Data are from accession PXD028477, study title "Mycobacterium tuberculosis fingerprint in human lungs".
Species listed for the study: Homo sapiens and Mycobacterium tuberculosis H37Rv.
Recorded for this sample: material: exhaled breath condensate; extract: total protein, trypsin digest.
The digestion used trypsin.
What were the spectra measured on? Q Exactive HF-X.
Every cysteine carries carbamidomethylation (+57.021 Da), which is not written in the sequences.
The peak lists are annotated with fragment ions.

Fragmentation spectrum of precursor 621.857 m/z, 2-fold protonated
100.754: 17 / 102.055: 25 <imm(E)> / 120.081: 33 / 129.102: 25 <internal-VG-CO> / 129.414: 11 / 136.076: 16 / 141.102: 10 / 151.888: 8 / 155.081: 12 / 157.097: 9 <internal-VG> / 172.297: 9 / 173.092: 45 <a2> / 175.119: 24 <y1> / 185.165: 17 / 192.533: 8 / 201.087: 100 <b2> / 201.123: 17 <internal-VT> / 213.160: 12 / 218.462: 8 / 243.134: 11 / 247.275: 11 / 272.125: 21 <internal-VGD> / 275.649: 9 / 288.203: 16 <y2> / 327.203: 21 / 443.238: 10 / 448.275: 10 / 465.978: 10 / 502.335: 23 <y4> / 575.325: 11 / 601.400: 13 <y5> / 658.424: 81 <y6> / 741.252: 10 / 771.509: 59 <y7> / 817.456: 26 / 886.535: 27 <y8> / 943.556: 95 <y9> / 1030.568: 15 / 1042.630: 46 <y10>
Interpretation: AEVGDLGVTLLR
Confidence: high, 99%
Modifications: none | Molecular formula: C54H95N15O18 | Monoisotopic mass: 1241.6980 Da | Backbone bonds with an ion: 9 of 11 | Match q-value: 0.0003 | Neutral mass: 1241.699 Da | Order not fixed by the main ion series: A1-E2, T9-L10